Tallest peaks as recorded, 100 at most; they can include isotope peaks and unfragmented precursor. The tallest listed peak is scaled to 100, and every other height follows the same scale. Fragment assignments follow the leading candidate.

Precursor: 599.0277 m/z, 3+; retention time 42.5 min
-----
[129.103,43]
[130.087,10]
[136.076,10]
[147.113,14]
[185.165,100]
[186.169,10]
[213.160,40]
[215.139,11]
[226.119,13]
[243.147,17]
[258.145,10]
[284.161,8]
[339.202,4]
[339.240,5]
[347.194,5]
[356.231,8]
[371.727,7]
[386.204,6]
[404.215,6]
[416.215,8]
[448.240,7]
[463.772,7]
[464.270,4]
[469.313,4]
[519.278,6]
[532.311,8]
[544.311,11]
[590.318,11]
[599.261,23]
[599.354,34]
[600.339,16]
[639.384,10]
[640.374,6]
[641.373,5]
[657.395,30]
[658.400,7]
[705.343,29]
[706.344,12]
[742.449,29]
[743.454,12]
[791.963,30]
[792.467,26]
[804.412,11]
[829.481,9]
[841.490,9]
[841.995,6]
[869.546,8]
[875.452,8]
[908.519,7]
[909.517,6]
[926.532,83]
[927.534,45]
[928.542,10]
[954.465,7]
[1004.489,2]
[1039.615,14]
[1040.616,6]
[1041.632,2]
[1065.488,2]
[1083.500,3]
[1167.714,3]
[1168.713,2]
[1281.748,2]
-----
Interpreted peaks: 147.113 [y1 +K]; 404.215 [y3 +EQ]; 532.311 [y4 +K]; 742.449 [y6 +PL]; 371.727 [y6^2+]; 829.481 [y7 +S]; 926.532 [y8 +P]; 463.772 [y8^2+]; 1039.615 [y9 +I]; 1167.714 [y10 +K]; 1281.748 [y11 +N]; 791.963 [y14^2+ +TSL]; 841.490 [y15^2+ +V]; 213.160 [b2 +IV]; 869.546 [b8]; 129.103 [y1-H2O]; 130.087 [y1-NH3]; 258.145 [y2-NH3]; 386.204 [y3-H2O]; 908.519 [y8-H2O]; 185.165 [a2]; 243.147 [int(NK)]; 339.240 [int(KIP)]; 356.231 [int(LNK)]; 416.215 [int(TSLN)]; 469.313 [int(LNKI)]; 186.169 [a2 isotope]; 464.270 [y8^2+ isotope]; 743.454 [y6 isotope]; 792.467 [y14^2+ isotope]; 841.995 [y15^2+ isotope]; 909.517 [y8-H2O isotope]; 927.534 [y8 isotope]; 928.542 [y8 2nd isotope]; 1040.616 [y9 isotope]; 1168.713 [y10 isotope]
Proposed peptides: {"IVTSLNKIPSPLKEQK": "99%"}
Modified residues: none
Molecular formula: C81H143N21O24
Precursor error: -0.1 ppm
Cleavages seen: 11 of 15
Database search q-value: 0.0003
Organism: Plasmodium falciparum

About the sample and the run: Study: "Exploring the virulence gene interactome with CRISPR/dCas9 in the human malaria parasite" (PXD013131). Source species: Plasmodium falciparum 3D7. enzyme=trypsin. Run on Q Exactive HF-X, fragmented with HCD.